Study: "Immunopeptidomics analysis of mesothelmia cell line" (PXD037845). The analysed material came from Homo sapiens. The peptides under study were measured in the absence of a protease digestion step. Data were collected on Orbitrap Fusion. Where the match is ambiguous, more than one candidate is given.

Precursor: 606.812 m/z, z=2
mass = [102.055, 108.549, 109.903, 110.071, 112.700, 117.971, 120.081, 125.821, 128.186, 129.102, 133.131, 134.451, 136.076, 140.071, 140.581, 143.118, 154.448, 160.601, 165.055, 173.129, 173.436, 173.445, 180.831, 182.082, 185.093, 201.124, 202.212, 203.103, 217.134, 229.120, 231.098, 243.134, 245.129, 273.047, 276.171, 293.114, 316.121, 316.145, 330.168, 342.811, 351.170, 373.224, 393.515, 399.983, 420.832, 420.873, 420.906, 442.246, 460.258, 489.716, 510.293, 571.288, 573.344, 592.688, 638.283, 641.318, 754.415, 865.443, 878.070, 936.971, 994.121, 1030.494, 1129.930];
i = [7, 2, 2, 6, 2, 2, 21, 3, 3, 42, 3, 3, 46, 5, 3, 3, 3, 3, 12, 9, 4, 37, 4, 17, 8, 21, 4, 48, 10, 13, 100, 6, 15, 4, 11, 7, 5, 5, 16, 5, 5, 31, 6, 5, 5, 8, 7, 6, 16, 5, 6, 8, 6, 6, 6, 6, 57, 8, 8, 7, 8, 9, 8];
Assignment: TEVEPFKSLY [secure, 99%]
Mods: none | Monoisotopic mass: 1211.6074 Da | Intensity explained: 60% | Bonds covered: 5 of 9 | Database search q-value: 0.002 | Precursor neutral mass: 1211.609 Da | Residues the ladder does not order: T1-E2, P5-F6, K7-L9
Fragment annotation: 102.055 (imm E), 120.081 (imm F), 136.076 (imm Y), 173.129 (internal-SL-CO), 182.082 (y1+), 201.124 (internal-SL), 203.103 (a2+), 217.134 (internal-PF-CO), 229.120 (internal-EV), 231.098 (b2+), 245.129 (internal-PF), 276.171 (internal-FK), 330.168 (b3+), 373.224 (internal-PFK), 460.258 (internal-PFKS), 510.293 (y4+), 573.344 (internal-PFKSL), 754.415 (y6+), 865.443 (y7-H2O+)